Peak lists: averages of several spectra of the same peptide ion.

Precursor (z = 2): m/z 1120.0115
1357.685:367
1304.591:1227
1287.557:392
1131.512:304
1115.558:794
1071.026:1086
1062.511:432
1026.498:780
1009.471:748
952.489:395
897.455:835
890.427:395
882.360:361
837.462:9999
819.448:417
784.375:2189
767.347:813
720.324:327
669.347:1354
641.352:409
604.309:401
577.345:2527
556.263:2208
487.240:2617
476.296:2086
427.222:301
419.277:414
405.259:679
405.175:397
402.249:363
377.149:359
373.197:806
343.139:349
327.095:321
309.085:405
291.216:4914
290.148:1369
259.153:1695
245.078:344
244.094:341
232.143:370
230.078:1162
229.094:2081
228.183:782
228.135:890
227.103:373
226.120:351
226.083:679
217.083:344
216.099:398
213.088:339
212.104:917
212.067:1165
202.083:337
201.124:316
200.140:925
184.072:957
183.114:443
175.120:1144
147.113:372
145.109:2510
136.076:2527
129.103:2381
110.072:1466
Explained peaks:
y1 +K[+144.1021]: 291.216
y2 +Q: 419.277
y3 +G: 476.296
y4 +T: 577.345
y6 +PY: 837.462
y7 +D: 952.489
y8 +Y: 1115.558
y10 +LE: 1357.685
b1 +[+144.1021]-N: 259.153
b2 +N: 373.197
b3 +N: 487.240
b6 +S[+79.9663]ID: 882.360
b9 +LEY: 1287.557
y2-NH3: 402.249
y6-H2O: 819.448
b4-H3PO4: 556.263
b5-H3PO4: 669.347
b6-H3PO4: 784.375
b7-H3PO4: 897.455
b8-H3PO4: 1026.498
b10-H3PO4: 1304.591
p-H3PO4++: 1071.026
int. DP: 213.088
int. NN: 229.094
immonium Y: 136.076
whole tag: 145.109
Top candidate: [+144.1021]-NNNS[+79.9663]IDLEYDPYTGQK[+144.1021]
Probability: 0.99
Could also be: none close
Mods: an iTRAQ 4-plex tag on the N-terminus, phosphorylation on S4 and an iTRAQ 4-plex tag on K16; Molecular formula: C88[13C]6H144N23[15N]2O36P; Matched intensity: 65%

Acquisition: Organism(s): Plasmodium falciparum. Peptides were fragmented with HCD.